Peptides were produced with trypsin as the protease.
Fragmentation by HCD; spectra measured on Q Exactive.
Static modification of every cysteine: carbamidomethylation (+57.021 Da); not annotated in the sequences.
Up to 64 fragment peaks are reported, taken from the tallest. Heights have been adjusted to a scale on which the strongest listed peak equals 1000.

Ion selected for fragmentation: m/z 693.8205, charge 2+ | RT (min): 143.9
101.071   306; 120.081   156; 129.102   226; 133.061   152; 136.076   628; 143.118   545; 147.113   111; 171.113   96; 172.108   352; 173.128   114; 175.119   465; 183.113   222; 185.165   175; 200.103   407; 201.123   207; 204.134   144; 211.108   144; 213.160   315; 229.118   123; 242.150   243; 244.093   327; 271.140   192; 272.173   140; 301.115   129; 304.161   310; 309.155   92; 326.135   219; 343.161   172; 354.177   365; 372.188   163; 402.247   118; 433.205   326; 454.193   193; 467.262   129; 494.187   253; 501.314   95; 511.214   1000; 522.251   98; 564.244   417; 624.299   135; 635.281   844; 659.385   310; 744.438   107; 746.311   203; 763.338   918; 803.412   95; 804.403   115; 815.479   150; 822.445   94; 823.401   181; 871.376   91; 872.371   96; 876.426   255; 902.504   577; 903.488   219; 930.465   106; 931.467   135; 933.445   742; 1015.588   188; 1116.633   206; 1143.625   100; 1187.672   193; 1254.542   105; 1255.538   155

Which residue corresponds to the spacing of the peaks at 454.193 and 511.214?
Gap 57.021: glycine (G), residue mass 57.021.

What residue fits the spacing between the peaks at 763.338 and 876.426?
Subtraction gives 113.088, which matches the residue mass of leucine or isoleucine (L/I) (113.084).

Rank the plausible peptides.
[-17.0265]-QVDQGLQAMEER
How sure: 99%
Runners-up: -

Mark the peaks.
101.07 (imm(Q)), 143.12 (internal-GL-CO), 171.11 (internal-GL), 172.11 (internal-QA-CO), 175.12 (y1), 183.11 (a2), 200.10 (internal-QA), 211.11 (b2), 242.15 (internal-LQ), 244.09 (internal-DQ), 301.12 (internal-DQG), 304.16 (y2), 326.14 (b3), 343.16 (internal-VDQ), 433.21 (y3), 454.19 (b4), 494.19 (b5-NH3), 511.21 (b5), 522.25 (y9-H2O++), 564.24 (y4), 624.30 (b6), 635.28 (y5), 746.31 (y6-NH3), 763.34 (y6), 823.40 (b8), 876.43 (y7), 933.45 (y8)